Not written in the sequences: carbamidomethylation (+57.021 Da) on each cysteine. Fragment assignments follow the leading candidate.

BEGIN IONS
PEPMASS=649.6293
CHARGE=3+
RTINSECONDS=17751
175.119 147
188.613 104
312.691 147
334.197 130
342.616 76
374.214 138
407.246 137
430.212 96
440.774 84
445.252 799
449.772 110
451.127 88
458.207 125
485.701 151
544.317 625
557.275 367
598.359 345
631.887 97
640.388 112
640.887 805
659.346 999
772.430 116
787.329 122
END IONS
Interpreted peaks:
175.12  y1 +R
374.21  y3 +AQ
445.25  y4 +A
544.32  y5 +V
659.35  y6 +D
772.43  y7 +I
458.21  b4
557.28  b5 +V
787.33  b7 +DD
430.21  a4
Assignment: SPCIVDDNCNIDVAAQR, 99%
Mass error: +2.0 ppm
Share of listed intensity explained: 60%
Bonds covered: 9 of 16
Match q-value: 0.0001
Residues whose order the peaks leave open: S1-I4, N8-N10, A15-Q16

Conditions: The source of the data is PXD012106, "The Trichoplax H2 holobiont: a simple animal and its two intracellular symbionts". The analysed material came from Trichoplax sp. H2. Sample details: material: whole animals. The digesting enzyme was trypsin. Mass spectrometer: Q Exactive. Fragmentation method: HCD.